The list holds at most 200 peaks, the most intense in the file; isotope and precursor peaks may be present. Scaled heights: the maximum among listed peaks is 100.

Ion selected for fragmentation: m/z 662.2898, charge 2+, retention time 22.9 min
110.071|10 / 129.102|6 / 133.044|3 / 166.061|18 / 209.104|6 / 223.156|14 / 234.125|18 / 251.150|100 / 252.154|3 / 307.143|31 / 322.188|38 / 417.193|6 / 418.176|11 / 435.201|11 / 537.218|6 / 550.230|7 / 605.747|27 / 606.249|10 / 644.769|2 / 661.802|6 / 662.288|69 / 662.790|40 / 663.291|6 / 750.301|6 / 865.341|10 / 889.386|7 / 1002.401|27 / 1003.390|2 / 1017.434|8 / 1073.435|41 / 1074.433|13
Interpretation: LHAHDEAN(deam)QC(cam)K
Estimated confidence: 0.99
Modified residues: deamidation on N8 and carbamidomethylation on C10; Chemical formula: C53H82N18O20S; Precursor mass error: -1.7 ppm; Explained intensity: 92%; Backbone bonds with an ion: 8 of 10; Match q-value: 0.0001; Protein: Small ribosomal subunit protein uS17 (rpsQ, Q88QM6); Protein positions: 47-57; Precursor neutral mass: 1322.565 Da; Order taken from the database: E6-A7, C10-K11
Identified fragments: {"307.143": "y2", "435.201": "y3", "550.230": "y4", "750.301": "y6", "865.341": "y7", "1002.401": "y8", "1073.435": "y9", "537.218": "y9 2+", "605.747": "y10 2+", "251.150": "b2", "322.188": "b3", "889.386": "b8", "1017.434": "b9", "129.102": "y1-H2O", "417.193": "y3-H2O", "418.176": "y3-NH3", "223.156": "a2", "662.288": "parent 2+", "209.104": "internal HA", "110.071": "imm. H", "133.044": "imm. C(cam)", "252.154": "b2 isotope", "606.249": "y10 2+ isotope", "662.790": "parent 2+ isotope", "663.291": "parent 2+ 2nd isotope", "1074.433": "y9 isotope"}

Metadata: The biological source of the sample is Pseudomonas putida KT2440. Recorded for this sample: strain: PaW85 (KT2440 isogenic); material: whole cells; genotype: truA deletion; medium: M9 glucose + casamino acids; time: mid-log phase. Digestion enzyme: trypsin. Measured on LTQ Orbitrap XL.